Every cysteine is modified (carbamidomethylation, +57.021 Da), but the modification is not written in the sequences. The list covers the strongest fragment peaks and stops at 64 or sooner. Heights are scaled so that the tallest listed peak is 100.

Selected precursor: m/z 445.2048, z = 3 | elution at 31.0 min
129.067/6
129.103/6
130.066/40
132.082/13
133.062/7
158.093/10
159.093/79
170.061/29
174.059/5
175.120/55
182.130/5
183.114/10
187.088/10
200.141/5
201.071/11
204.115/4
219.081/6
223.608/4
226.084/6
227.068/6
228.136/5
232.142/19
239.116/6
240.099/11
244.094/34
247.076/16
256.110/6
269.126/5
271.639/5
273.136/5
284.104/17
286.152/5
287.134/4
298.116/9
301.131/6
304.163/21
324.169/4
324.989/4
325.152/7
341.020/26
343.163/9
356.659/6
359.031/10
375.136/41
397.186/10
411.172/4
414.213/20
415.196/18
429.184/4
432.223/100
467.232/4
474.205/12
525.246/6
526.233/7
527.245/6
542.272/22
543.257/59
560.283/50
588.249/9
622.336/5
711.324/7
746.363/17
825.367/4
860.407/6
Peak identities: 158.093 -> y1-17, 159.093 -> immonium W, 175.120 -> y1, 200.141 -> QV-28 internal, 219.081 -> a2, 228.136 -> QV internal, 244.094 -> DQ internal, 247.076 -> b2, 271.639 -> y4-18^2+, 273.136 -> NW-28 internal, 286.152 -> y2-18, 287.134 -> y2-17, 301.131 -> NW internal, 304.163 -> y2, 343.163 -> DQV internal, 375.136 -> b3, 414.213 -> y3-18, 415.196 -> y3-17, 432.223 -> y3, 474.205 -> b4, 542.272 -> y4-18, 543.257 -> y4-17, 560.283 -> y4, 588.249 -> b5, 746.363 -> y5, 860.407 -> y6
Proposed peptide: MDQVNWQQER, firm
Elemental formula: C55H84N18O19S | Monoisotopic mass: 1332.5881 Da | Precursor error: +3.4 ppm | Protein: HBS1-like protein (HBS1L, Q9Y450) | Residues: 408-417

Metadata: The origin of the sample is Homo sapiens. The proteins had been digested by trypsin. Fragmentation was done with HCD.